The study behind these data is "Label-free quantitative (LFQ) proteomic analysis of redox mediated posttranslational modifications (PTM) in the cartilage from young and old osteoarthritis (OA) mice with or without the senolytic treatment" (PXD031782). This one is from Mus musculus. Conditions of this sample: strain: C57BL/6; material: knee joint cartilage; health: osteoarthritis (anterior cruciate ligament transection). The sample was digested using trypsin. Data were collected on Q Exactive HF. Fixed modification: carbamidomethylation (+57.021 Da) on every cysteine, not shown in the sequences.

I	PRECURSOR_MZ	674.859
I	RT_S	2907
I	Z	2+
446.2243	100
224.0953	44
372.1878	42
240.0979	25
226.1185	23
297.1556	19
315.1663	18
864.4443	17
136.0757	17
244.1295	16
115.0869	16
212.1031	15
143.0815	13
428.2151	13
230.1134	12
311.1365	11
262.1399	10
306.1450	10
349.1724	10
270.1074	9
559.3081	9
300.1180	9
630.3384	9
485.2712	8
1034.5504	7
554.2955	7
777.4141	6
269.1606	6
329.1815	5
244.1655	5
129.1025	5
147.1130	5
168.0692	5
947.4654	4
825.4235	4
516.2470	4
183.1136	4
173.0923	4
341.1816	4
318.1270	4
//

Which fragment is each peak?
446.2243 y(4), 372.1878 b(4), 226.1185 b(2)-H2O, 297.1556 b(3)-H2O, 315.1663 b(3), 864.4443 y(8), 244.1295 b(2), 115.0869 a(1), 212.1031 internal TAG-H2O, 143.0815 b(1), 428.2151 y(4)-H2O, 230.1134 internal TAG, 262.1399 y(2), 306.1450 internal SFA, 349.1724 y(3), 559.3081 y(5), 300.1180 internal PSD, 485.2712 b(5), 1034.5504 y(10), 554.2955 b(6)-H2O, 777.4141 y(7), 329.1815 internal AGIS, 129.1025 y(1)-H2O, 147.1130 y(1), 173.0923 internal TA

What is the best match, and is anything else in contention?
[+43.0058]-VTAGISFAIPSDK (prob. 90%)